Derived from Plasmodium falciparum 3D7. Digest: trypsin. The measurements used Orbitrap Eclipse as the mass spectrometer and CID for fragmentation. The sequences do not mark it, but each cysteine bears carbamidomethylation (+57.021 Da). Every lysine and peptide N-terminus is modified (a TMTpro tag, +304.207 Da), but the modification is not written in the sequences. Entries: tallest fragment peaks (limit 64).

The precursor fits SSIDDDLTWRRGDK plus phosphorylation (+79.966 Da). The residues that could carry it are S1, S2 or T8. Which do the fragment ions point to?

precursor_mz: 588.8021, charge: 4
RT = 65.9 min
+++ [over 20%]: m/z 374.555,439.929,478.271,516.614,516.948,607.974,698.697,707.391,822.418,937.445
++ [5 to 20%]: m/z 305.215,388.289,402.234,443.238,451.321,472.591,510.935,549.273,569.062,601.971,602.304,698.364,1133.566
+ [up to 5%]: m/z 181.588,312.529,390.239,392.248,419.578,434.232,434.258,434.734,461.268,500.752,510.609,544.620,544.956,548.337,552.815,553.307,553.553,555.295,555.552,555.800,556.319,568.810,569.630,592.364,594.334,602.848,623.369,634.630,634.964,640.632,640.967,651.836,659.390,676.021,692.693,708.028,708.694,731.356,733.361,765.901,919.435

T8 accounts for b4 at 707.391, b5 at 822.418 and b6 at 937.445, which S2 cannot do. On the basis of b4 at 707.391, b5 at 822.418 and b6 at 937.445, the site that fits is T8, not S1. It is on T8, making the peptide SSIDDDLT(ph)WRRGDK.

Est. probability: 99%
Fragment ions: y1 (451.32); y3 (623.37); y4^2 (390.24); y5^3 (312.53); y6^3 (374.56); y7^2 (651.84); y8^3 (472.59); y9^3 (510.94); y10^3 (549.27); b1 (392.25); b3 (592.36); b4 (707.39); b5 (822.42); b6 (937.45); b13^3 (634.63); y2-H2O (548.34); y6-NH3^2 (552.82); y7-H3PO4^2 (602.85); y8-H3PO4^2 (659.39); b2-H2O (461.27); b6-H2O (919.44); b8-H3PO4 (1133.57); tag ion (305.22); b13^3 13C (634.96)